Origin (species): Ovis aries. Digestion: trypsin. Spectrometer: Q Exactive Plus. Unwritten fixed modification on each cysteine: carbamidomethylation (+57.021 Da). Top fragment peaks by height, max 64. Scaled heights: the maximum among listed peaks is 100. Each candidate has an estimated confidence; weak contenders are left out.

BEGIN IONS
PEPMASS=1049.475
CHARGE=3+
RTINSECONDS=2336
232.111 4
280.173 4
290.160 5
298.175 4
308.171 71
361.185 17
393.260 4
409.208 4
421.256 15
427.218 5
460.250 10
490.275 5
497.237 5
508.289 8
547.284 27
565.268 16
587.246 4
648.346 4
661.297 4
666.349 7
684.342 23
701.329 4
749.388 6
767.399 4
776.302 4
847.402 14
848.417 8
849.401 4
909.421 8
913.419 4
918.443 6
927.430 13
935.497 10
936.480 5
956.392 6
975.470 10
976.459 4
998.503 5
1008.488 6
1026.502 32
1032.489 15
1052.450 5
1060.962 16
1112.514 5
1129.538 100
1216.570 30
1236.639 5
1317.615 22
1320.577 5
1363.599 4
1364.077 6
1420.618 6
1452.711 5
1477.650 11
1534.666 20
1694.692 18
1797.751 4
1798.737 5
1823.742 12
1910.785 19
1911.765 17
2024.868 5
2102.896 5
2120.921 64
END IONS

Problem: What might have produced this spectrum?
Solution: GHILSGTTCVPLSECGCTSPGGAYHSVGER
Match confidence: confident, 99%
Next best: nothing close

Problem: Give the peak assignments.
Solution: 280.173 [a3], 290.160 [b3-H2O], 298.175 [int PLS], 308.171 [b3], 361.185 [y3], 393.260 [a4], 421.256 [b4], 427.218 [int PLSE], 460.250 [y4], 490.275 [b5-H2O], 508.289 [b5], 547.284 [y5], 565.268 [y11 2+], 587.246 [int PLSEC], 648.346 [b7-H2O], 666.349 [b7], 684.342 [y6], 749.388 [b8-H2O], 767.399 [b8], 847.402 [y7], 909.421 [b9-H2O], 918.443 [y8], 927.430 [b9], 975.470 [y9], 998.503 [a10], 1008.488 [b10-H2O], 1026.502 [b10], 1032.489 [y10], 1052.450 [y20-NH3 2+], 1060.962 [y20 2+], 1112.514 [y11-NH3], 1129.538 [y11], 1216.570 [y12], 1236.639 [b12], 1317.615 [y13], 1363.599 [y26 2+], 1452.711 [b14], 1477.650 [y14], 1534.666 [y15], 1694.692 [y16], 1823.742 [y17], 1910.785 [y18], 2102.896 [y20-H2O], 2120.921 [y20]